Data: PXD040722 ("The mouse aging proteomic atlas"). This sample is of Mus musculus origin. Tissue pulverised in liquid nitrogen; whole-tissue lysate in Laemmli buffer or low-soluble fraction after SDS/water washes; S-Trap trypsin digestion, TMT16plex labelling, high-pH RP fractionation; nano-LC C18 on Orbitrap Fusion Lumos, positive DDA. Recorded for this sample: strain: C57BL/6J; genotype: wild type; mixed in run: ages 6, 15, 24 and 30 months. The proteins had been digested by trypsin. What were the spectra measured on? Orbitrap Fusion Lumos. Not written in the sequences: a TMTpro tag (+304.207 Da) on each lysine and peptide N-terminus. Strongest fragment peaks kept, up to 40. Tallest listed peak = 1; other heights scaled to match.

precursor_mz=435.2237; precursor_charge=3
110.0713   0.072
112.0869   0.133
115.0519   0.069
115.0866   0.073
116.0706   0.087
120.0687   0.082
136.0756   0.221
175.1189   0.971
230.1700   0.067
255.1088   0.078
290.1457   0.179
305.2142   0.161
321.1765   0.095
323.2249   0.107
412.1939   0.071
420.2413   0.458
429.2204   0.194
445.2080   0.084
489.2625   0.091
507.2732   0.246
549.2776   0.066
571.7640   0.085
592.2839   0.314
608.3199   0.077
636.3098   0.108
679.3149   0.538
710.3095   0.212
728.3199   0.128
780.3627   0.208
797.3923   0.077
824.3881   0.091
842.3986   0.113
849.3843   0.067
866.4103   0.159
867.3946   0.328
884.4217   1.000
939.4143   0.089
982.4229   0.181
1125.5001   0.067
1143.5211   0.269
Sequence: DSTSYRDR
Posterior probability: 99%
Not ruled out: nothing close
Modifications: only the fixed ones
Molecular formula: C47[13C]7H87N15[15N]2O20
Error: +0.3 ppm
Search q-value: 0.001
Annotation: 884.4217 y7; 175.1189 y1; 679.3149 y5-NH3; 420.2413 b1; 867.3946 y7-NH3; 592.2839 y4-NH3; 507.2732 b2; 136.0756 imm Y; 780.3627 y6-NH3; 429.2204 p-H2O^3; 290.1457 y2; 305.2142 cleaved tag; 866.4103 y7-H2O; 112.0869 imm R-NH3; 489.2625 b2-H2O; 797.3923 y6; 608.3199 b3